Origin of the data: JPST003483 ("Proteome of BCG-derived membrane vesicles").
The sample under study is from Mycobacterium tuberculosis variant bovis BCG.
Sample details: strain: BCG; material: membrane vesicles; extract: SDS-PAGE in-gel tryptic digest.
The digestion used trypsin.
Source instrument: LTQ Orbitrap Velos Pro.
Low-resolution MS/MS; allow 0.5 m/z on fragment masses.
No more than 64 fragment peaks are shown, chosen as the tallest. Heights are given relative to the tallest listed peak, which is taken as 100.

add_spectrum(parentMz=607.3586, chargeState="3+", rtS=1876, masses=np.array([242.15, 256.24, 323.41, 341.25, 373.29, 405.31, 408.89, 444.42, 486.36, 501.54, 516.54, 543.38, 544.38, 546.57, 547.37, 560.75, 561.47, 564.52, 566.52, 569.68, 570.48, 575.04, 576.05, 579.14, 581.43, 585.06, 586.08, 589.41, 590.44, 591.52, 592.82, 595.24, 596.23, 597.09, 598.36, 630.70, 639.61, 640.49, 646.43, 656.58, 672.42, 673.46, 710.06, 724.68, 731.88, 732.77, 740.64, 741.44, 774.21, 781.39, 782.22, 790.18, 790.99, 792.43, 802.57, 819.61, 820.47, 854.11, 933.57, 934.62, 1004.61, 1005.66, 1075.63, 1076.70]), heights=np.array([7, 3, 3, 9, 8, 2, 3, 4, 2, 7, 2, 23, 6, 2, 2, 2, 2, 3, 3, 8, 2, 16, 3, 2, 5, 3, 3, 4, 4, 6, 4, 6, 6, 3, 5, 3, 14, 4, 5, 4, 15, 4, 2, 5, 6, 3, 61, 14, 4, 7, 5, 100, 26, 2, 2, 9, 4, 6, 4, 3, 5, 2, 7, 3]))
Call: IKVPAHVAANFEGLVVR
Match confidence: almost certain, 99%
PTMs: none | Theoretical neutral mass: 1819.0468 Da | Mass error: +3.9 ppm | Share of listed intensity explained: 63% | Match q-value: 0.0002 | Order not fixed by the main ion series: P4-H6, V15-R17
Fragment ions:
m/z 242.15: b2
m/z 341.25: b3
m/z 373.29: y3
m/z 408.89: b8(2+)
m/z 444.42: b9(2+)
m/z 486.36: y4
m/z 543.38: y5
m/z 544.38: y5+i
m/z 575.04: b11(2+)
m/z 639.61: b12(2+)
m/z 646.43: b6
m/z 672.42: y6
m/z 673.46: y6+i
m/z 740.64: y14(2+)
m/z 790.18: y15(2+)
m/z 819.61: y7
m/z 820.47: y7+i
m/z 854.11: y16(2+)
m/z 933.57: y8
m/z 934.62: y8+i
m/z 1004.61: y9
m/z 1005.66: y9+i
m/z 1075.63: y10
m/z 1076.70: y10+i